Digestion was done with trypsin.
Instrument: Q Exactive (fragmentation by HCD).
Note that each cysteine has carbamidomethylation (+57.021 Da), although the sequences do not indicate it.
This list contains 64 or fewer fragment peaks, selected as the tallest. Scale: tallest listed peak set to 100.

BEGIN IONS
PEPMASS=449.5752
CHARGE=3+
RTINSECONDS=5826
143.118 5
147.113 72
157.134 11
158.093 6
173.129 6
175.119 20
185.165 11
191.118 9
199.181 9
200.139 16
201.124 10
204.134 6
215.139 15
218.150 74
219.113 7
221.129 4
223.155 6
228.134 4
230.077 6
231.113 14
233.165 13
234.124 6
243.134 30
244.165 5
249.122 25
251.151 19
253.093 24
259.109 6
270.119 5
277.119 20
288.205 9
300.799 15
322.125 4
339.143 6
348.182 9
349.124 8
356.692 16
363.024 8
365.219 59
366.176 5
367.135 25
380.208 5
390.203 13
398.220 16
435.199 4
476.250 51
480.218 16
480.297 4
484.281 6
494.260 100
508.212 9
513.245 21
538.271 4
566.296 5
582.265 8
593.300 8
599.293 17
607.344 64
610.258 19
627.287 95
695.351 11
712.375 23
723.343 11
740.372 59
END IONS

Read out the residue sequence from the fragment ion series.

The precursor m/z of 449.5752 at charge 3+ translates to a neutral mass of 1345.704 Da.

y ladder from the C-terminus, baseline water + proton = 19.018:
y1 147.113: +128.095 = K
y2 218.150: +71.037 = A
y3 365.219: +147.069 = F
y4 494.260: +129.041 = E
y5 607.344: +113.084 = L/I
The gap from the last y ion to the whole peptide (MH+) is 739.37, which corresponds to a gap (residues unknown)

b ions read from the N-terminal end; the starting point is a proton (1.007):
b? 398.220: +397.213 = a gap (residues unknown)
b? 513.245: +115.025 = D
b? 627.287: +114.042 = N
b? 740.372: +113.085 = L/I

From these steps alone: (397.213 Da)DNLLEFAK. Leu and Ile weigh the same, so both are written L.

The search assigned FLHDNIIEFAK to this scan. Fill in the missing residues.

397.213 Da is FLH, whose residues add up to 397.211.
Total: 1345.703 Da calculated, 1345.704 Da from the precursor.

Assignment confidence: confident
Peak assignments: {"y1": 147.113, "int FA-CO": 191.118, "y2-H2O": 200.139, "y2-NH3": 201.124, "int IE-CO": 215.139, "y2": 218.150, "int FA": 219.113, "int LH-CO": 223.155, "int NI": 228.134, "int DN": 230.077, "a2": 233.165, "int IE": 243.134, "int EF-CO": 249.122, "int LH": 251.151, "int HD": 253.093, "int EF-H2O": 259.109, "int EF": 277.119, "y3": 365.219, "int LHD": 366.176, "int HDN": 367.135, "b3-H2O": 380.208, "int IEF": 390.203, "b3": 398.220, "y4-H2O": 476.250, "int LHDN": 480.218, "y4": 494.260, "b4": 513.245, "a5": 599.293, "y5": 607.344, "b5-NH3": 610.258, "b5": 627.287, "a6": 712.375, "b6-NH3": 723.343, "b6": 740.372}